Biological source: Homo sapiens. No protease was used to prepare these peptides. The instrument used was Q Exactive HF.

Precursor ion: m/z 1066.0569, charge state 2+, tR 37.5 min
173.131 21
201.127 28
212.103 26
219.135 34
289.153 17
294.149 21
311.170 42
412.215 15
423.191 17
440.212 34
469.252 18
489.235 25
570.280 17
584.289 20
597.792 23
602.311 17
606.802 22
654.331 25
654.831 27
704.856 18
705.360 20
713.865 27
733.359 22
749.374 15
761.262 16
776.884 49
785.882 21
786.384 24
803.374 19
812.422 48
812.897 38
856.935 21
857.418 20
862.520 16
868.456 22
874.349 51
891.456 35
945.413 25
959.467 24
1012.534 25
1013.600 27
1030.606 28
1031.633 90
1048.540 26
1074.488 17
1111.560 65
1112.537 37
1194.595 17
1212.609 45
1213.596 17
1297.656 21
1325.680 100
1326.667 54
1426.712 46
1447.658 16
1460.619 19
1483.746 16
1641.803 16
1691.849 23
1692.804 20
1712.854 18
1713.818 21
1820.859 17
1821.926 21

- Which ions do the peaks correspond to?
  - 219.135: y2 +SL
- 212.103: b2 +NP
- 311.170: b3 +V
- 440.212: b4 +E
- 1111.560: b11
- 1212.609: b12 +T
- 606.802: b12(2+)
- 1325.680: b13 +I
- 1426.712: b14 +T
- 713.865: b14(2+)
- 1483.746: b15 +G
- 785.882: b16(2+) +S
- 1641.803: b17 +A
- 1712.854: b18 +A
- 856.935: b18(2+)
- 201.127: y2-18
- 294.149: b3-17
- 423.191: b4-17
- 1194.595: b12-18
- 597.792: b12-18(2+)
- 654.331: b13-18(2+)
- 654.831: b13-17(2+)
- 704.856: b14-18(2+)
- 705.360: b14-17(2+)
- 733.359: b15-18(2+)
- 776.884: b16-18(2+)
- 812.422: b17-18(2+)
- 812.897: b17-17(2+)
- 891.456: b19-18(2+)
- 412.215: a4
- 786.384: b16(2+) iso1

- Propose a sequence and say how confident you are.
  NPVEGSSGRQVTITGSAASISL
Est. probability: 99%